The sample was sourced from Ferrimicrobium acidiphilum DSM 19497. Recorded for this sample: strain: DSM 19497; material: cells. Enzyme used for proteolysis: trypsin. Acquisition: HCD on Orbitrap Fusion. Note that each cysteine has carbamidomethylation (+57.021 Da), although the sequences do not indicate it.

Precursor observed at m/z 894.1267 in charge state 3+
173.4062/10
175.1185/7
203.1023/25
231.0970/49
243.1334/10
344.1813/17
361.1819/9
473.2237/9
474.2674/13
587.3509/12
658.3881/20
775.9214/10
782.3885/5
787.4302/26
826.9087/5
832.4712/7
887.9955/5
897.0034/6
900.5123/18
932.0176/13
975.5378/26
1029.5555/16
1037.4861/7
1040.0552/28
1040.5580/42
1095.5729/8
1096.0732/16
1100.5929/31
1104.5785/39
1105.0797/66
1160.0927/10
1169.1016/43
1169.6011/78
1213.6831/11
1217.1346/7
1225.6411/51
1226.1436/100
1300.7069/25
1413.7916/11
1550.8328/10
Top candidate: TELEEESAQLHLSIAELEAILADR 99%
Modified residues: none | Elemental formula: C115H190N30O43 | Error: -0.8 ppm | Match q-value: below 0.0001 | Species: Ferrimicrobium acidiphilum | Stretches of unproven order: T1-E2, A8-Q9, L10-H11, A22-D23
Matched peaks:
173.4062/10 = ?
175.1185/7 = y1
203.1023/25 = a2
231.0970/49 = b2
243.1334/10 = internal EL
344.1813/17 = b3
361.1819/9 = y3
473.2237/9 = b4
474.2674/13 = y4
587.3509/12 = y5
658.3881/20 = y6
775.9214/10 = ?
782.3885/5 = ?
787.4302/26 = y7
826.9087/5 = ?
832.4712/7 = y15^2
887.9955/5 = y16-NH3^2
897.0034/6 = ?
900.5123/18 = y8
932.0176/13 = y17^2
975.5378/26 = y18^2
1029.5555/16 = y9
1037.4861/7 = ?
1040.0552/28 = y19^2
1040.5580/42 = y19^2 isotope
1095.5729/8 = y20-H2O^2
1096.0732/16 = y20-NH3^2
1100.5929/31 = y10
1104.5785/39 = y20^2
1105.0797/66 = y20^2 isotope
1160.0927/10 = y21-H2O^2
1169.1016/43 = y21^2
1169.6011/78 = y21^2 isotope
1213.6831/11 = y11
1217.1346/7 = y22-NH3^2
1225.6411/51 = y22^2
1226.1436/100 = y22^2 isotope
1300.7069/25 = y12
1413.7916/11 = y13
1550.8328/10 = ?